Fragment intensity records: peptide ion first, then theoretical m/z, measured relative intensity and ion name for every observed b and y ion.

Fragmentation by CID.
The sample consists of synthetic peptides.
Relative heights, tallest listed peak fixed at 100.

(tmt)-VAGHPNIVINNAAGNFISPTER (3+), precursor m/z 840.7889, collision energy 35
297.68 = 2 = b4 2+; 329.24 = 4 = b1; 400.28 = 3 = b2; 403.23 = 19 = b6 2+; 457.30 = 5 = b3
459.77 = 28 = b7 2+; 482.25 = 1 = y8 2+; 502.26 = 36 = y4; 509.31 = 33 = b8 2+; 546.28 = 3 = y10 2+
565.85 = 26 = b9 2+; 589.29 = 61 = y5; 594.36 = 34 = b4; 622.87 = 24 = b10 2+; 638.82 = 1 = y12 2+
679.89 = 34 = b11 2+; 691.41 = 2 = b5; 695.84 = 2 = y13 2+; 702.38 = 23 = y6; 715.41 = 76 = b12 2+
750.93 = 55 = b13 2+; 752.38 = 9 = y14 2+; 779.44 = 19 = b14 2+; 801.92 = 4 = y15 2+; 805.45 = 32 = b6
849.45 = 12 = y7; 858.46 = 2 = y16 2+; 909.99 = 55 = b16 2+; 915.48 = 3 = y17 2+; 918.54 = 7 = b7
963.49 = 26 = y8; 966.54 = 100 = b17 2+; 1010.05 = 56 = b18 2+; 1017.60 = 10 = b8; 1020.51 = 42 = y9
1032.53 = 3 = y19 2+; 1061.05 = 2 = y20 2+; 1091.55 = 39 = y10; 1096.56 = 2 = y21 2+; 1109.10 = 3 = b20 2+
1130.69 = 9 = b9; 1162.59 = 16 = y11; 1173.62 = 13 = b21 2+; 1244.73 = 2 = b10; 1276.63 = 11 = y12
1358.77 = 1 = b11; 1390.67 = 20 = y13; 1503.76 = 11 = y14; 1602.82 = 4 = y15

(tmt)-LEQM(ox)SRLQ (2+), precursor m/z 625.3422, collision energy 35
260.16 = 10 = y2; 343.25 = 29 = b1; 416.26 = 5 = y3; 472.30 = 62 = b2; 495.77 = 64 = b6 2+
503.29 = 12 = y4; 552.31 = 100 = b7 2+; 600.36 = 17 = b3; 747.39 = 17 = b4; 778.39 = 17 = y6
834.42 = 10 = b5; 907.43 = 29 = y7; 1103.61 = 5 = b7

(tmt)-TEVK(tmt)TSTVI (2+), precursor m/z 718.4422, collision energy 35
331.22 = 6 = b1; 458.80 = 16 = b4 2+; 460.26 = 20 = b2; 509.32 = 15 = b5 2+; 552.84 = 31 = b6 2+
553.34 = 9 = y8 2+; 559.33 = 9 = b3; 603.36 = 100 = b7 2+; 652.89 = 96 = b8 2+; 877.56 = 13 = y6
916.59 = 3 = b4; 976.62 = 18 = y7; 1017.63 = 1 = b5; 1104.67 = 2 = b6; 1105.67 = 10 = y8
1205.71 = 1 = b7

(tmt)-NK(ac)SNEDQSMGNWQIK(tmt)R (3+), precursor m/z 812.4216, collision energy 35
344.21 = 5 = b1; 387.26 = 2 = y4 2+; 422.72 = 2 = b5 2+; 480.24 = 5 = b6 2+; 514.32 = 11 = b2
532.38 = 5 = y2; 537.32 = 2 = y6 2+; 565.84 = 7 = y7 2+; 587.78 = 4 = b8 2+; 601.35 = 7 = b3
631.36 = 5 = y8 2+; 645.46 = 3 = y3; 674.87 = 4 = y9 2+; 715.39 = 8 = b4; 738.90 = 100 = y10 2+
773.52 = 4 = y4; 796.41 = 14 = y11 2+; 831.87 = 2 = b12 2+; 844.44 = 10 = b5; 860.94 = 4 = y12 2+
917.96 = 2 = y13 2+; 952.44 = 4 = b14 2+; 959.46 = 60 = b6; 961.47 = 28 = y14 2+; 1046.53 = 12 = y15 2+
1073.64 = 2 = y6; 1087.52 = 7 = b7; 1130.66 = 20 = y7; 1174.55 = 4 = b8; 1261.70 = 2 = y8
1305.59 = 4 = b9; 1348.74 = 2 = y9; 1362.62 = 1 = b10; 1476.79 = 3 = y10